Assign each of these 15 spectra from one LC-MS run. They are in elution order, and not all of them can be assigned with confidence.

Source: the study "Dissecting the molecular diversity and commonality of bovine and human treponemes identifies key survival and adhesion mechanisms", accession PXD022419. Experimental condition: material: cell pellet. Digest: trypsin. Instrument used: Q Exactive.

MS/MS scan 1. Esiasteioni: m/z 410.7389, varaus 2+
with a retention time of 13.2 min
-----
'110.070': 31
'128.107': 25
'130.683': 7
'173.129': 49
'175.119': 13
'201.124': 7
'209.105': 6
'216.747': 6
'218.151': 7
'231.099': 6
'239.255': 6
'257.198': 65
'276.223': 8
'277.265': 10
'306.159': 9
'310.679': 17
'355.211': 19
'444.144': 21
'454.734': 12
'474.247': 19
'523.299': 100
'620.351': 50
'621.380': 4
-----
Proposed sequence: VTPPAHAK (probable, 95%)
Modifications: none
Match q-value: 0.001
Assignments:
mz,ion
218.151,y2
355.211,y3
523.299,y5
620.351,y6
310.679,y6(2+)
201.124,b2
173.129,a2
209.105,int(AH)
306.159,int(PAH)
474.247,int(PPAHA)
110.070,immonium H

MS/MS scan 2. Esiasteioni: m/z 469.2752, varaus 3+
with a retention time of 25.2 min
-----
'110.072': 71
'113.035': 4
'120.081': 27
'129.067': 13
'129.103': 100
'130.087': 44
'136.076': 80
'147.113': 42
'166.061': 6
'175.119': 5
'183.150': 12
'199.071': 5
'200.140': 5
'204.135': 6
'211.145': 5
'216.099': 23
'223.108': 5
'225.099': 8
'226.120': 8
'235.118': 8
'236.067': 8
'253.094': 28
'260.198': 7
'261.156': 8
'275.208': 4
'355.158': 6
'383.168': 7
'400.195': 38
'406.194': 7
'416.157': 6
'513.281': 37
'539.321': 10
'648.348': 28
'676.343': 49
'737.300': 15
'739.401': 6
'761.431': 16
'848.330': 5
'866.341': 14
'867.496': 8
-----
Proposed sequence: TNLPLKETAYKK (probable, 90%)
Modifications: none
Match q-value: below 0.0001
Assignments:
mz,ion
147.113,y1
275.208,y2
739.401,y6
867.496,y7
216.099,b2
539.321,b5
129.103,y1-H2O
130.087,y1-NH3
199.071,b2-NH3
136.076,immonium Y

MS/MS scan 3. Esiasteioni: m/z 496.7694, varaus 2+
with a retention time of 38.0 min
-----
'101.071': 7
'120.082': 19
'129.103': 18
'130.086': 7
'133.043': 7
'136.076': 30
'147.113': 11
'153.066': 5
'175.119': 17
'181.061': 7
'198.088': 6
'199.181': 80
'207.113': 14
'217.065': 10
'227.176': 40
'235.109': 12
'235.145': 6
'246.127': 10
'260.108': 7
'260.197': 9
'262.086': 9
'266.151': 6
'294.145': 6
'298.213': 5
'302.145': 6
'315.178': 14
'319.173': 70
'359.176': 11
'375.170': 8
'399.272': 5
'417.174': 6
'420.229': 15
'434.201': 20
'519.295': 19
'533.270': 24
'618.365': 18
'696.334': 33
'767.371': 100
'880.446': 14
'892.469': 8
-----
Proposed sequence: M(+15.99)NIVVC(+57.02)IK (probable, 90%)
Modifications: oxidation on M1 and carbamidomethylation on C6
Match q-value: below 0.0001
Assignments:
mz,ion
147.113,y1
260.197,y2
420.229,y3
519.295,y4
618.365,y5
262.086,b2
375.170,b3
129.103,y1-H2O
130.086,y1-NH3
198.088,b2-CH4SO
133.043,immonium C(cam)
Likely co-fragmented peptide: LLAYVDSGR/2 at m/z 497.27, with y1 175.119, b2 227.176, b3 298.213, y3 319.173, y4 434.201, y5 533.270, y6 696.334, y7 767.371

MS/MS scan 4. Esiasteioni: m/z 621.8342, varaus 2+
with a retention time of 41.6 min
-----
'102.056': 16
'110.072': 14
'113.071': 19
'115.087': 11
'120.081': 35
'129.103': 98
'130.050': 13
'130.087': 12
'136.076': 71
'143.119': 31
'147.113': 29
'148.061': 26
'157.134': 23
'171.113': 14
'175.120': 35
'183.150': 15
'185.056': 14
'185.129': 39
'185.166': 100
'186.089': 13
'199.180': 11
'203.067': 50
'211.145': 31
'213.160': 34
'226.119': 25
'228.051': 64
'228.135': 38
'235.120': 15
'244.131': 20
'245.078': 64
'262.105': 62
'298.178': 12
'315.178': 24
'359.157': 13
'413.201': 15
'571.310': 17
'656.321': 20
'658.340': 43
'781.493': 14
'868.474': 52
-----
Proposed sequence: LVDKDSPLLNE (secure, 99%)
Modifications: none
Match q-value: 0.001
Assignments:
mz,ion
148.061,y1
262.105,y2
213.160,b2
571.310,b5
658.340,b6
868.474,b8
130.050,y1-H2O
245.078,y2-NH3
185.166,a2
298.178,int(SPL)
359.157,int(DKD)
102.056,immonium E

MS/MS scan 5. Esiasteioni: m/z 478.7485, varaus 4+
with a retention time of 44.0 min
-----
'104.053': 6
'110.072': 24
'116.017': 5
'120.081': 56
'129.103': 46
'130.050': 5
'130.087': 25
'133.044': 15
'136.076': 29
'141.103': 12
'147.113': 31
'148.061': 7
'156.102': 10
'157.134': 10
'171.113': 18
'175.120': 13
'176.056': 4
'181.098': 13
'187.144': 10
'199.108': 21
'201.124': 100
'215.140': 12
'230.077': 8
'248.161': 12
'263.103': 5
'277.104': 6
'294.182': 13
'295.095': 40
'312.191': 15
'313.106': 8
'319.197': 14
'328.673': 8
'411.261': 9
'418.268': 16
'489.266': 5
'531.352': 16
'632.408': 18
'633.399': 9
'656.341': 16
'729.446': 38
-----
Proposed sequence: KSTTTHILYAC(+57.02)FDNIK (uncertain, 60%)
Assignments:
mz,ion
147.113,y1
489.266,y4
656.341,b6
328.673,b6(2+)
129.103,y1-H2O
130.087,y1-NH3
199.108,b2-NH3
110.072,immonium H
120.081,immonium F
133.044,immonium C(cam)
136.076,immonium Y
Likely co-fragmented peptide: DIPTIVATK/2 at m/z 479.29, with y2 248.161, y3 319.197, y4 418.268, y5 531.352, y7 729.446

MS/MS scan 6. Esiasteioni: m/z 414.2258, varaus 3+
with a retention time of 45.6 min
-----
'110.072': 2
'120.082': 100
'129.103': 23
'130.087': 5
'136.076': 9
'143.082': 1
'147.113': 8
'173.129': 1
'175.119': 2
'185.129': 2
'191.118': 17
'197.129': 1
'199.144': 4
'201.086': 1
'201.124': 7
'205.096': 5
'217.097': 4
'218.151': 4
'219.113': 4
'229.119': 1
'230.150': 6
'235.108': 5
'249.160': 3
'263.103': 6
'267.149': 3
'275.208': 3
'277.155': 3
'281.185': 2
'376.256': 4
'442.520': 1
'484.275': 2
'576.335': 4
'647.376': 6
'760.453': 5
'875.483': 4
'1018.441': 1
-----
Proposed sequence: AFFDLAAETKK (secure, 99%)
Modifications: none
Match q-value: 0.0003
Assignments:
mz,ion
147.113,y1
275.208,y2
376.256,y3
576.335,y5
647.376,y6
760.453,y7
875.483,y8
219.113,b2
129.103,y1-H2O
130.087,y1-NH3
191.118,a2
143.082,int(AA)
185.129,int(LA)
201.086,int(AE)
201.124,int(DL-CO)
229.119,int(DL)
230.150,int(TK)
235.108,int(FD-CO)
263.103,int(FD)
120.082,immonium F

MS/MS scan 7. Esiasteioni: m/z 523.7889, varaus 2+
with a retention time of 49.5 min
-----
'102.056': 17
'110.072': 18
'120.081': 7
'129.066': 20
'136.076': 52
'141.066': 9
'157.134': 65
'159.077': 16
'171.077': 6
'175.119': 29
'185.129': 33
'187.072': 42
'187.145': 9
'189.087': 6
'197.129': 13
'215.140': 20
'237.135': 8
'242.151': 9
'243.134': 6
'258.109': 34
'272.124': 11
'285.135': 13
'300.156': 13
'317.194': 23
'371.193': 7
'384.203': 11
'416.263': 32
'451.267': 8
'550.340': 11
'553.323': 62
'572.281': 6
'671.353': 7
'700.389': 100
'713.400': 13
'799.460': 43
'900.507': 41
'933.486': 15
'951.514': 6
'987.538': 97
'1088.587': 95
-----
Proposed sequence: LGYYVIYR (probable, 90%)
Modifications: none
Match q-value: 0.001
Assignments:
mz,ion
175.119,y1
451.267,y3
550.340,y4
713.400,y5
933.486,y7
136.076,immonium Y
Likely co-fragmented peptide: IAGELTSTVFHVAAR/3 at m/z 524.62, with b2 185.129, b3 242.151, y3 317.194, b4 371.193, y4 416.263, y5 553.323, y6 700.389, y7 799.460, y8 900.507, y9 987.538, y10 1088.587

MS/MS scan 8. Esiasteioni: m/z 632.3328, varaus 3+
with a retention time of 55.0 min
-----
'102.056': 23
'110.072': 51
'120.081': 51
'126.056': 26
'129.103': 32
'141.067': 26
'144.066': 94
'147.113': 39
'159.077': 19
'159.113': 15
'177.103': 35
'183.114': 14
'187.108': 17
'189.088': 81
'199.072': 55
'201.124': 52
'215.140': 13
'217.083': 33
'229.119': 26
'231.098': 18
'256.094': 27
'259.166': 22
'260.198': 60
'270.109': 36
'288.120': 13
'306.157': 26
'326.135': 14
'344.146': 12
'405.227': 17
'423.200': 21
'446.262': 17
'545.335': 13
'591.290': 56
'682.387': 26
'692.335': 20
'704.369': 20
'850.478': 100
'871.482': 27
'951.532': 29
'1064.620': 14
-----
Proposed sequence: DTGTEVDILTPAHVADIK (secure, 99%)
Modifications: none
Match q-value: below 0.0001
Assignments:
mz,ion
147.113,y1
260.198,y2
446.262,y4
545.335,y5
682.387,y6
850.478,y8
951.532,y9
1064.620,y10
217.083,b2
129.103,y1-H2O
199.072,b2-H2O
256.094,b3-H2O
189.088,a2
141.067,int(TG-H2O)
159.077,int(TG)
201.124,int(EV-CO)
215.140,int(LT)
229.119,int(EV)
231.098,int(TE)
270.109,int(GTE-H2O)
288.120,int(GTE)
306.157,int(PAH)
326.135,int(EVD-H2O)
344.146,int(EVD)
405.227,int(PAHV)
423.200,int(HVAD)
591.290,int(PAHVAD)
102.056,immonium E
110.072,immonium H

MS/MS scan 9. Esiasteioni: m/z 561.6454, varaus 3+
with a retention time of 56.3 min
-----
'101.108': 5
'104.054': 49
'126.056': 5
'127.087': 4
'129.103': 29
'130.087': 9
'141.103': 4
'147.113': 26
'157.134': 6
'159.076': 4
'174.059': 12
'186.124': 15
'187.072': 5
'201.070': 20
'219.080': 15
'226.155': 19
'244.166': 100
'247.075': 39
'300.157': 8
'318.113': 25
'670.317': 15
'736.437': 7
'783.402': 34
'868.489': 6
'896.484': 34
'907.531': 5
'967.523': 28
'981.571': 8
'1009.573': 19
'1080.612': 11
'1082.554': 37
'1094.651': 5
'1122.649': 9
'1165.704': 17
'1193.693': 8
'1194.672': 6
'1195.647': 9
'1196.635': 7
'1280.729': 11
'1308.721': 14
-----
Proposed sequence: MDALITERPADLLPK (probable, 90%)
Modifications: none
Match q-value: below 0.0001
Assignments:
mz,ion
147.113,y1
244.166,y2
247.075,b2
318.113,b3
129.103,y1-H2O
130.087,y1-NH3
226.155,y2-H2O
736.437,y7-NH3
219.080,a2
300.157,int(DAL)
101.108,immonium K
104.054,immonium M

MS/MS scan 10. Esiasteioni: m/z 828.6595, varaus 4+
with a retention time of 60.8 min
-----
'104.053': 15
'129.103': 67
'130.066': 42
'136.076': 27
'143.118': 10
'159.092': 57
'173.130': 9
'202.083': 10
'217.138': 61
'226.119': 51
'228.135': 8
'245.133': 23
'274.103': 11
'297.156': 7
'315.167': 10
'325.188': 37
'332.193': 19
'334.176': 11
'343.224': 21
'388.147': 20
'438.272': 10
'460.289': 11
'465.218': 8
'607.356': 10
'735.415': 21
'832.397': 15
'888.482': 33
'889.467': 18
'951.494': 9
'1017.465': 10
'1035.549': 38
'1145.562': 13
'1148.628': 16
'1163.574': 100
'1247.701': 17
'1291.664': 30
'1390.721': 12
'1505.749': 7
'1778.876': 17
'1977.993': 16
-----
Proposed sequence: MLYGLGDGLNNWSINSADVKPDTDGAFKGQK (probable, 90%)
Modifications: none
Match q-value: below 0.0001
Assignments:
mz,ion
332.193,y3
460.289,y4
607.356,y5
735.415,y7
951.494,y9
1163.574,y11
1291.664,y12
1390.721,y13
1505.749,y14
1977.993,y19
245.133,b2
465.218,b4
129.103,y1-H2O
315.167,y3-NH3
1145.562,y11-H2O
1017.465,b10-NH3
217.138,a2
202.083,int(NS)
228.135,int(LN)
274.103,int(SAD)
334.176,int(LYG)
388.147,int(NSAD)
104.053,immonium M
136.076,immonium Y
159.092,immonium W
Likely co-fragmented peptide: ALPQVIFPSTINATGK/2 at m/z 828.97, with y9 888.482, y10 1035.549, y11 1148.628, y12 1247.701

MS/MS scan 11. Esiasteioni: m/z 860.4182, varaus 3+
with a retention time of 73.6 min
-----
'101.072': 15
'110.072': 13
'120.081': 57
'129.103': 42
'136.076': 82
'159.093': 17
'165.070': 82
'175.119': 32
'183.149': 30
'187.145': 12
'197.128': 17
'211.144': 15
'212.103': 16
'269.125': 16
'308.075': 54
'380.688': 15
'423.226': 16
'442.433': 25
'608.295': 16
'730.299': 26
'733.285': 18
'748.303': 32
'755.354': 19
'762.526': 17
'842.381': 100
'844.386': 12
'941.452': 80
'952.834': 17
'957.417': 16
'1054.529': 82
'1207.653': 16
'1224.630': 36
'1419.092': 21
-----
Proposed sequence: M(+15.99)C(+57.02)PIETPEGPNIGLIVSMANYTR (probable, 90%)
Modifications: oxidation on M1 and carbamidomethylation on C2
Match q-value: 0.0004
Assignments:
mz,ion
175.119,y1
755.354,y6
842.381,y7
941.452,y8
1054.529,y9
1224.630,y11
308.075,b2
748.303,b6
730.299,b6-H2O
183.149,int(PI-CO)
211.144,int(PI)
212.103,int(PN)
269.125,int(GPN)
136.076,immonium Y

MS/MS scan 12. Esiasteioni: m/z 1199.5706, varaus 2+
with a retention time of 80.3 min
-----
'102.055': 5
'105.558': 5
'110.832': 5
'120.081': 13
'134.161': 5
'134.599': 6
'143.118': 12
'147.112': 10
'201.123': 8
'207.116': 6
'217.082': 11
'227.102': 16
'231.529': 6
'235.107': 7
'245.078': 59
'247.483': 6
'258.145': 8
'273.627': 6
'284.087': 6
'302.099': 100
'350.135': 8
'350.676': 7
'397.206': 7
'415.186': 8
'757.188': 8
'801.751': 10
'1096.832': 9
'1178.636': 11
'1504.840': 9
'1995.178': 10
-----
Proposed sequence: DEGISFDPEETGSSFLENALIK (uncertain, 60%)
Assignments:
mz,ion
147.112,y1
1178.636,y11
245.078,b2
302.099,b3
415.186,b4
284.087,b3-H2O
217.082,a2
201.123,int(IS)
227.102,int(PE)
235.107,int(SF)
258.145,int(GIS)
350.135,int(SFD)
102.055,immonium E
120.081,immonium F

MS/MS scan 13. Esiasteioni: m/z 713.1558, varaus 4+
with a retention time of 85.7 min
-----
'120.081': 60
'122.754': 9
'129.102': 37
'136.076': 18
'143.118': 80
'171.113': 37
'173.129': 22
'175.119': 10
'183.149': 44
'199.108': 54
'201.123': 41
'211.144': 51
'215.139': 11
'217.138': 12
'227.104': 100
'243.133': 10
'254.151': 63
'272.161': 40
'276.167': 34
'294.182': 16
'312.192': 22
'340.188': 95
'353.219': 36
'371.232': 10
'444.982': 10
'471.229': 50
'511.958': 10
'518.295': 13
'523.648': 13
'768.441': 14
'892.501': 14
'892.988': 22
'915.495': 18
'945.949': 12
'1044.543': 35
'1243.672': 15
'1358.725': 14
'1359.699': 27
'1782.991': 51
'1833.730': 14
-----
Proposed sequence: GITVLPEIMIPLTIDAKEFHILETR (secure, 99%)
Modifications: none
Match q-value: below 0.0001
Assignments:
mz,ion
175.119,y1
276.167,y2
518.295,y4
768.441,y6
915.495,y7
1044.543,y8
1243.672,y10
1358.725,y11
1782.991,y15
171.113,b2
272.161,b3
371.232,b4
892.501,b24(3+)
254.151,b3-H2O
353.219,b4-H2O
143.118,a2
173.129,int(TV-CO)
183.149,int(LP-CO)
199.108,int(PE-CO)
201.123,int(TV)
211.144,int(LP)
215.139,int(IT)
227.104,int(PE)
243.133,int(EI)
294.182,int(PLT-H2O)
312.192,int(PLT)
340.188,int(LPE)
471.229,int(PEIM)
120.081,immonium F

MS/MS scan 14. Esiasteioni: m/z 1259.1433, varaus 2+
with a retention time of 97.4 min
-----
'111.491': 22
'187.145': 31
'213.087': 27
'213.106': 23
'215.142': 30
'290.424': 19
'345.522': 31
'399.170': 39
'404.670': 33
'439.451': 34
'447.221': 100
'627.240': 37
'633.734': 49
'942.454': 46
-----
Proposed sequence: TIAPDWILQAFEC(+57.02)GELLIGENK (uncertain, 60%)
Assignments:
mz,ion
447.221,y4
215.142,b2
187.145,a2

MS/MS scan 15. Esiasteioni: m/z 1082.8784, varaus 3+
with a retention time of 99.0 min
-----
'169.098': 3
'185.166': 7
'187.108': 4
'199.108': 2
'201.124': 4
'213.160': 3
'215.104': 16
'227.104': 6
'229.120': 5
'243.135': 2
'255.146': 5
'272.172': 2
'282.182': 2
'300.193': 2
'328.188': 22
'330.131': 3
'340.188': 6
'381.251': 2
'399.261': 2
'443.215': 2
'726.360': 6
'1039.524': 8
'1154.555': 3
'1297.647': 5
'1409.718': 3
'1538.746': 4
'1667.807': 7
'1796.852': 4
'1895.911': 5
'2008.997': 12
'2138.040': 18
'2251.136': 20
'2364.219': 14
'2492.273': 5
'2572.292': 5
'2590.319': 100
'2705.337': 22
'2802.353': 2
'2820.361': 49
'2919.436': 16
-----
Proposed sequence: VDLVDDPELIELVEEEVRDALESYGFPR (secure, 99%)
Modifications: none
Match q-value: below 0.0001
Assignments:
mz,ion
272.172,y2
726.360,y6
1039.524,y9
1154.555,y10
1409.718,y12
1667.807,y14
1796.852,y15
1895.911,y16
2008.997,y17
2138.040,y18
2251.136,y19
2364.219,y20
2590.319,y22
2705.337,y23
2820.361,y24
2919.436,y25
215.104,b2
328.188,b3
255.146,y2-NH3
2572.292,y22-H2O
2802.353,y24-H2O
187.108,a2
300.193,a3
185.166,int(LV-CO)
199.108,int(PE-CO)
201.124,int(DL-CO)
213.160,int(LV)
227.104,int(PE)
229.120,int(DL)
243.135,int(EL)
330.131,int(VDD)
340.188,int(PEL)
443.215,int(DLVD)